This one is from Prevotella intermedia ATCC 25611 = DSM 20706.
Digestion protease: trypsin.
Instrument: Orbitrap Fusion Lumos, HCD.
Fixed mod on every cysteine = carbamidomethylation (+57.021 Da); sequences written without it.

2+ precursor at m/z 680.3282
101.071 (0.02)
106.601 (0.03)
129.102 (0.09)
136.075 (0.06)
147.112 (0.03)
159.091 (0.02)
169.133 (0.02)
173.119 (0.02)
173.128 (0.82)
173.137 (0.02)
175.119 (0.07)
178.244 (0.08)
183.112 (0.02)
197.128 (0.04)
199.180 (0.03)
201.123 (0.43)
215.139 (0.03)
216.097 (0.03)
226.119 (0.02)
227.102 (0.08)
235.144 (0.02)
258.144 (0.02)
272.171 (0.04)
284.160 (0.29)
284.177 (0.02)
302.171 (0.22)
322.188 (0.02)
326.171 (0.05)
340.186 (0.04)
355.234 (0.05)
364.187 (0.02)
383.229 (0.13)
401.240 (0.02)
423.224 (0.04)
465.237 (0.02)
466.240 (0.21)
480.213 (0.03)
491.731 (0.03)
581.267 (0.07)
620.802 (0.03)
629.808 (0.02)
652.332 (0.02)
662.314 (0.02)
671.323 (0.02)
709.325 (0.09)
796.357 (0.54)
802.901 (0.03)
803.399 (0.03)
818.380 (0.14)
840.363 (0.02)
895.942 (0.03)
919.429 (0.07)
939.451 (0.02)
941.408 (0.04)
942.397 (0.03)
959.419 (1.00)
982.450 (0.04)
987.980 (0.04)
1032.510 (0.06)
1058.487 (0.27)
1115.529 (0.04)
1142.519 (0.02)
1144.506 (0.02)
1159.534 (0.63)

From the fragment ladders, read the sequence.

At charge 2+, a precursor m/z of 680.3282 gives a neutral mass of 1358.642 Da.

y ladder from the C-terminus, baseline water + proton = 19.018:
y1 175.119: +156.101 = R
y2 322.188: +147.069 = F
y4 466.240: +144.052 = possibly G + S
y5 581.267: +115.027 = D
y6 709.325: +128.058 = Q
y7 796.357: +87.032 = S
y8 959.419: +163.062 = Y
y9 1058.487: +99.068 = V
y10 1159.534: +101.047 = T
Remaining mass between the last y ion and MH+: 200.12 = possibly L/I + S, or T + V

For the b series, read from the N-terminus and start from a proton (1.007):
b2 201.123: +200.116 = possibly L/I + S, or T + V
b3 302.171: +101.048 = T
b4 401.240: +99.069 = V

So far the sequence reads <gap 200.116>TVYSQD<gap 144.052>FR, with masses in place of the unread parts.

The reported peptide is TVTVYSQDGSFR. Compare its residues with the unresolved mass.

TV weighs 200.116, for the gap of 200.116.
GS weighs 144.053, for the gap of 144.052.
The whole peptide comes to 1358.647 Da, against 1358.642 measured.

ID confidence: 99%
Peak annotations: immonium Q at 101.071, immonium Y at 136.075, a2 at 173.128, y1 at 175.119, b2-H2O at 183.112, b2 at 201.123, int(SQ) at 216.097, b3-H2O at 284.160, b3 at 302.171, y2 at 322.188, int(TVY) at 364.187, b4-H2O at 383.229, b4 at 401.240, y4 at 466.240, y8^2+ at 480.213, y5 at 581.267, y11-H2O^2+ at 620.802, y11^2+ at 629.808, parent-H2O^2+ at 671.323, y6 at 709.325, y7 at 796.357, y8-H2O at 941.408, y8-NH3 at 942.397, y8 at 959.419, y9 at 1058.487, y10-NH3 at 1142.519, y10 at 1159.534